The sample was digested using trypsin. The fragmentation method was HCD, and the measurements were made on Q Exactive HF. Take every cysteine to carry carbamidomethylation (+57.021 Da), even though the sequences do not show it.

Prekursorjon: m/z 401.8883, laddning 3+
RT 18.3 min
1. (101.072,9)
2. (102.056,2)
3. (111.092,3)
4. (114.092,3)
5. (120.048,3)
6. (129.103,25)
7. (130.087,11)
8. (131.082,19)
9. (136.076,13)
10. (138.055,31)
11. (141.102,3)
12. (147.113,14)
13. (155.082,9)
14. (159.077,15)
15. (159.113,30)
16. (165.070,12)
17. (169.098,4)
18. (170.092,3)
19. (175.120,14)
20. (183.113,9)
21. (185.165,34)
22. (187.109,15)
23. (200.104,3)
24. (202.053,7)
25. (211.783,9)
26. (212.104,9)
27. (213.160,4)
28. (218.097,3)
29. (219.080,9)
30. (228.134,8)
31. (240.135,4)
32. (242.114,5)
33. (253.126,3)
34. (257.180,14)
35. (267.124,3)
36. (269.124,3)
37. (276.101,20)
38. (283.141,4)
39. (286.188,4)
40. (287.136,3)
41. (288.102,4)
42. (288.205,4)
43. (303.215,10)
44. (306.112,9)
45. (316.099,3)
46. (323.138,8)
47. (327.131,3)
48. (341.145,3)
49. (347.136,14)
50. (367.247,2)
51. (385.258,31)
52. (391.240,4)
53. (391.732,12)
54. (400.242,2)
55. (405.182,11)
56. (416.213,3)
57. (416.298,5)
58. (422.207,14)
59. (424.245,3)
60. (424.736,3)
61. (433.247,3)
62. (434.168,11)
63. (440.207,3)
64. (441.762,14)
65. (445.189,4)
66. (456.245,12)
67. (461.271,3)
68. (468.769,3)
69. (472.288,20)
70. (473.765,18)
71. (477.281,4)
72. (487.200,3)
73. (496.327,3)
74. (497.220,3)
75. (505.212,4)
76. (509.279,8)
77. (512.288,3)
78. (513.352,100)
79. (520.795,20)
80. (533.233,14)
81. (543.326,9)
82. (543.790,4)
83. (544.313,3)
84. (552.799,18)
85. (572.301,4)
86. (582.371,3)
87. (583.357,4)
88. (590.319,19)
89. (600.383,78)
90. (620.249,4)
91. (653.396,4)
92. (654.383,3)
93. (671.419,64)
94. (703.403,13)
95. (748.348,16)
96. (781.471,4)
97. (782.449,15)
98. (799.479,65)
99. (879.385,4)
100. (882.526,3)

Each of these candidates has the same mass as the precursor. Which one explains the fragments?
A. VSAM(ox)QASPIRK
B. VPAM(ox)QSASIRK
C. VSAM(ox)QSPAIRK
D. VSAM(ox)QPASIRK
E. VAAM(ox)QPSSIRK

A fits best.

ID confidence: near certain
Ions assigned: 513.352 [y4]; 600.383 [y5]; 799.479 [y7]; 671.419 [y6]; 159.113 [a2]; 129.103 [y1-18]; 276.101 [M(ox)Q internal]; 520.795 [y10-64(2+)]; 131.082 [SA-28 internal]; 473.765 [y8(2+)]; 552.799 [y10(2+)]; 187.109 [b2]; 782.449 [y7-17]; 159.077 [SA internal]; 147.113 [y1]; 533.233 [b5]; 257.180 [y4(2+)]; 441.762 [y8-64(2+)]; 347.136 [AM(ox)Q internal]; 391.732 [y7-17(2+)]; 130.087 [y1-17]; 405.182 [b4]; 434.168 [SAM(ox)Q internal]; 303.215 [y2]; 306.112 [SAM(ox) internal]; 101.072 [imm(Q)]; 219.080 [AM(ox) internal]; 509.279 [y9(2+)]; 416.298 [y3]; 781.471 [y7-18]; 169.098 [b2-18]; 286.188 [y2-17]; 477.281 [y9-64(2+)]; 240.135 [b3-18]; 391.240 [y7-18(2+)]; 583.357 [y5-17]; 288.102 [SAM(ox)-18 internal]; 543.790 [y10-18(2+)]; 496.327 [y4-17]; 287.136 [QAS internal]; 582.371 [y5-18]; 269.124 [QAS-18 internal]; 200.104 [QA internal]; 400.242 [y7(2+)]; 367.247 [PIR internal]